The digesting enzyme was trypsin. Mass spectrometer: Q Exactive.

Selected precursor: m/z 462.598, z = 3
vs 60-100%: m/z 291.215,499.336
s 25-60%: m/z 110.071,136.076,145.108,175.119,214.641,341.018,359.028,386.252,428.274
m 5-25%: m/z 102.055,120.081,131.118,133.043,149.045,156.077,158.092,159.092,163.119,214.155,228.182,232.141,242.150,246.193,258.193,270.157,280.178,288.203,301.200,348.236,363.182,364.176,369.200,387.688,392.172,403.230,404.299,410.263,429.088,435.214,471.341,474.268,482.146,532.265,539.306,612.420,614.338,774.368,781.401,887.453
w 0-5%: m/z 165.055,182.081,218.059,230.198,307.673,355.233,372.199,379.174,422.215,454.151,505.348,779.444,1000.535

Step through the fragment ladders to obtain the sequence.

A neutral mass of 1384.772 Da follows from the precursor at m/z 462.598 with charge 3+.

y series from the C-terminal end, starting value H2O + H+ (19.018):
y1 291.215: +272.197 = K(+144.10)
y2 428.274: +137.059 = H
y? 614.338: +186.064 = possibly W, or A + D, or E + G (order not shown)
y? 774.368: +160.030 = C(+57.02)
y? 887.453: +113.085 = L/I
y? 1000.535: +113.082 = L/I
Beyond the last y ion, up to the whole peptide (MH+): 385.24 = possibly L/I + Q, after taking off the terminal +144.10 (order not shown)

Reading the b ions from the N-terminus, with a proton (1.007) as the start:
b1 258.193: +257.186 = L/I with the terminal +144.10
b2 386.252: +128.059 = Q
b3 499.336: +113.084 = L/I
b4 612.420: +113.084 = L/I

So far the sequence reads (itraq4)-LQLLC(cam)[186.064]HK(itraq4), with masses in place of the unread parts. Any L could be I.

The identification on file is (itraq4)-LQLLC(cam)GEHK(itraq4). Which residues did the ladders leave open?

186.064 Da is GE, whose residues add up to 186.064.
Whole peptide: calculated 1384.774 Da, measured 1384.772.

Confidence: 99%
Fragment assignments:
102.055 immonium E
110.071 immonium H
133.043 immonium C(cam)
145.108 whole tag
214.155 internal QL-CO
214.641 y2 2+
218.059 internal C(cam)G
230.198 a1
242.150 internal QL
258.193 b1
270.157 y3-H2O 2+
291.215 y1
307.673 y4 2+
355.233 internal QLL
379.174 y5-NH3 2+
386.252 b2
387.688 y5 2+
410.263 y2-H2O
428.274 y2
471.341 a3
499.336 b3
539.306 y3-H2O
612.420 b4
614.338 y4
774.368 y5
887.453 y6
1000.535 y7